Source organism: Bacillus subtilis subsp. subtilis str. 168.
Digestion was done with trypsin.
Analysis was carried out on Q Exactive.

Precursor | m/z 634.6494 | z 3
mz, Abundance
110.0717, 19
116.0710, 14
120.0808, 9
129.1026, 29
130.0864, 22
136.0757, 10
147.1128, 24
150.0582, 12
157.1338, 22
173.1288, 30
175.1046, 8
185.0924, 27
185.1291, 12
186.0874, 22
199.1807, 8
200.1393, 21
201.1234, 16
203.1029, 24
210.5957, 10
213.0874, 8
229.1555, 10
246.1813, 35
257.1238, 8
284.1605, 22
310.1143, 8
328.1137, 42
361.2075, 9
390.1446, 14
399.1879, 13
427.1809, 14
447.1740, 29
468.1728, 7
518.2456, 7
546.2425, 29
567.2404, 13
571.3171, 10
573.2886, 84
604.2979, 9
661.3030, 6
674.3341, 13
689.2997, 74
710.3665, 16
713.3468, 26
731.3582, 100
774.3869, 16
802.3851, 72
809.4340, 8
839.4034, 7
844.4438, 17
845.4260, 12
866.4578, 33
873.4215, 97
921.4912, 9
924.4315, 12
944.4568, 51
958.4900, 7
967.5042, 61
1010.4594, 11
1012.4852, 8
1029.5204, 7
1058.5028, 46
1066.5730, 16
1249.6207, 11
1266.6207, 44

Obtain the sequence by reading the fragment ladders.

Precursor m/z 634.6494 at 3+ works out to 1900.926 Da neutral mass.

y ladder, read from the C-terminal end, beginning with water plus a proton (19.018):
y1 147.1128: +128.0950 = K
y2 246.1813: +99.0685 = V
y3 361.2075: +115.0262 = D
y5 573.2886: +212.0811 = a gap that fits D + P (order open)
y6 674.3341: +101.0455 = T
y7 731.3582: +57.0241 = G
y8 844.4438: +113.0856 = L/I
y9 958.4900: +114.0462 = N
y10 1029.5204: +71.0304 = A
Taking the last y ion from MH+ leaves 872.41 = an open gap

b ions, from the N-terminus, starting at a proton (1.007):
b? 310.1143: +309.1070 = an open gap
b? 447.1740: +137.0597 = H
b? 546.2425: +99.0685 = V
b? 689.2997: +143.0572 = E(+14.02)
b? 802.3851: +113.0854 = L/I
b? 873.4215: +71.0364 = A
b? 944.4568: +71.0353 = A
b? 1058.5028: +114.0460 = N

These singly charged ions give only part of the sequence: [309.1070]HVE(me)LAANLGT[212.0811]DVK. Read L as L or I.

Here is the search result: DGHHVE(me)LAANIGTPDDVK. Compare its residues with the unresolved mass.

The gap of 309.1070 is DGH, calculated 309.107.
The gap of 212.0811 is PD, calculated 212.080.
Peptide mass: 1900.928 Da (calculated).

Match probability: 90%
Assignments: 110.0717 (imm(H)) | 129.1026 (y1-H2O) | 130.0864 (y1-NH3) | 147.1128 (y1) | 157.1338 (internal-LA-CO) | 185.0924 (internal-PD-CO) | 185.1291 (internal-LA) | 186.0874 (internal-AN) | 213.0874 (internal-PD) | 229.1555 (y2-NH3) | 246.1813 (y2) | 257.1238 (internal-AAN) | 310.1143 (b3) | 328.1137 (internal-PDD) | 361.2075 (y3) | 427.1809 (internal-PDDV) | 447.1740 (b4) | 518.2456 (a5) | 546.2425 (b5) | 573.2886 (y5) | 661.3030 (a6) | 674.3341 (y6) | 689.2997 (b6) | 713.3468 (y7-H2O) | 731.3582 (y7) | 774.3869 (a7) | 802.3851 (b7) | 844.4438 (y8) | 845.4260 (a8) | 873.4215 (b8) | 944.4568 (b9) | 958.4900 (y9) | 1012.4852 (y10-NH3) | 1029.5204 (y10) | 1058.5028 (b10)